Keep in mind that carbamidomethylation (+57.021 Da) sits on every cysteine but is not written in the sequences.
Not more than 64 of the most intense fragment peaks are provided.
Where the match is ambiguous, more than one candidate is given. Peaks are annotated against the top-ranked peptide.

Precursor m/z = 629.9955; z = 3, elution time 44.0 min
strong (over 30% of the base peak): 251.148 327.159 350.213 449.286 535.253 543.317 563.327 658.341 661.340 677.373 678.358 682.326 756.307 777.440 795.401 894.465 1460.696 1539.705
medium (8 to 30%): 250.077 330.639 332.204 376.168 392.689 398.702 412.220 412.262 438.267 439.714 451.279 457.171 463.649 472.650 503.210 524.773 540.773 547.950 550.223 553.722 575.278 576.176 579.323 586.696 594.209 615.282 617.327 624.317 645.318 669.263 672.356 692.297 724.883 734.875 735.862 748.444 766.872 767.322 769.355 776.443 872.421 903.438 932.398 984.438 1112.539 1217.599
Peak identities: 543.32 y5 | 658.34 y6 +D | 795.40 y7 +H | 894.47 y8 +V | 1112.54 y10 +AM[Oxidation] | 251.15 b2 +HL | 350.21 b3 +V | 449.29 b4 +V | 563.33 b5 +N | 677.37 b6 +N | 776.44 b7 +V | 1460.70 b13 | 332.20 b3-H2O | 748.44 a7 | 624.32 precursor-NH3^3
Candidates: {"HLVVNNVAM[Oxidation]VHDDAPLK": "99%"}
Modified residues: oxidation on M9
Precursor error: -1.4 ppm
Precursor neutral mass: 1886.965 Da
Residues whose order the peaks leave open: H1-L2, A8-M9, A14-K17

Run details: The proteins were cleaved with trypsin. Spectra were acquired on timsTOF Pro.